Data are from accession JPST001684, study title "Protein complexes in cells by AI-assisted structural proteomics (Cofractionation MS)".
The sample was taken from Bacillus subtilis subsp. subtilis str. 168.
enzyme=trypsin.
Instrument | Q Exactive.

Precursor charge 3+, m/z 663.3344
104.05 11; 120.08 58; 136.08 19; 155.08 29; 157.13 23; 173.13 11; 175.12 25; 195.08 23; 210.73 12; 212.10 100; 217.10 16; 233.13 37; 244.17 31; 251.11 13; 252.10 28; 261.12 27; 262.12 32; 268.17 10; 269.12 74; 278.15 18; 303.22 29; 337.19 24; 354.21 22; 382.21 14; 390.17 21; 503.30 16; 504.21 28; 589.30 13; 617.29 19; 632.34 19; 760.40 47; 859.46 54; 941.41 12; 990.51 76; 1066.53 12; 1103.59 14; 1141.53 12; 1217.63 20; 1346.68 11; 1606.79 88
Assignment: NPGIPYENIMVQEAEKR
Estimated confidence: 99%
Calculated monoisotopic mass: 1986.9833 Da
Precursor error: -1.0 ppm
Explained intensity: 76%
Neutral mass: 1986.981 Da
Assigned peaks: y1 +R 175.12 | y2 +K 303.22 | y4 +AE 503.30 | y5 +E 632.34 | y6 +Q 760.40 | y7 +V 859.46 | y8 +M 990.51 | y9 +I 1103.59 | y10 +N 1217.63 | y11 +E 1346.68 | y13 +PY 1606.79 | b2 +NP 212.10 | b3 +G 269.12 | b4 +I 382.21 | b2-NH3 195.08 | b3-H2O 251.11 | b3-NH3 252.10 | a4 354.21 | internal PG 155.08 | internal PY-CO 233.13 | internal PY 261.12 | internal PGI 268.17 | internal PYE 390.17 | internal PYEN 504.21 | internal PYENI 617.29 | imm(M) 104.05 | imm(Y) 136.08